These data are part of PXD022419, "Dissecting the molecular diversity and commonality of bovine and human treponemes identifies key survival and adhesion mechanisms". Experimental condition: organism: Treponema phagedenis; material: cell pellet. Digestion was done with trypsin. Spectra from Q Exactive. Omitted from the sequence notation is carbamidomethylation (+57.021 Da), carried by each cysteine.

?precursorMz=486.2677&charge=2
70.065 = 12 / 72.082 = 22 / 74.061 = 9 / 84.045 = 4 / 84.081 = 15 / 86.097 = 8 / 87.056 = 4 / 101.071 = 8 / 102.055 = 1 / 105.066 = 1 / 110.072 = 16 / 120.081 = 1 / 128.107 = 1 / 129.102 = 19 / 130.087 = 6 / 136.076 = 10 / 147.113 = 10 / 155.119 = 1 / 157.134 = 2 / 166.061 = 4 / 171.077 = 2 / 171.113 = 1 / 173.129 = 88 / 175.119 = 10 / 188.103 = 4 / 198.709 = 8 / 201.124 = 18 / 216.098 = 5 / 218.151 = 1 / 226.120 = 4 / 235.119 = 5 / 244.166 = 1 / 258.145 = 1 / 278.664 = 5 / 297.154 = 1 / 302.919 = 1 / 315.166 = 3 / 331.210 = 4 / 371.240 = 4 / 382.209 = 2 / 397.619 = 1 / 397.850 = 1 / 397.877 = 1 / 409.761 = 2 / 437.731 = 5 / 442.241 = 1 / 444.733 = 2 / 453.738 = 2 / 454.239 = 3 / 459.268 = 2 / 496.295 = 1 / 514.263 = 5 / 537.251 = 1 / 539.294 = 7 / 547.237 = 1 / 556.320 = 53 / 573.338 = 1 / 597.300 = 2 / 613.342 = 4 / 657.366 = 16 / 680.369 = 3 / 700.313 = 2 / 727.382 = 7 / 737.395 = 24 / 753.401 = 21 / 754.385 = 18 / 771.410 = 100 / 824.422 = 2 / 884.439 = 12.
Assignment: TVNTPQGVR, 0.99
Formula: C40H70N14O14; Share of listed intensity explained: 68%; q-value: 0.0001; Protein match: Phosphoenolpyruvate-protein phosphotransferase (ptsP, A0A0B7H0V0)
Fragment ions:
175.12 y1
331.21 y3
459.27 y4
556.32 y5
278.66 y5(2+)
657.37 y6
771.41 y7
201.12 b2
315.17 b3
442.24 y4-NH3
539.29 y5-NH3
753.40 y7-H2O
754.39 y7-NH3
297.15 b3-H2O
74.06 a1
173.13 a2
188.10 internal-NT-CO
216.10 internal-NT
226.12 internal-PQ
382.21 internal-PQGV
70.07 imm. P
72.08 imm. V
84.05 imm. Q-NH3
87.06 imm. N
101.07 imm. Q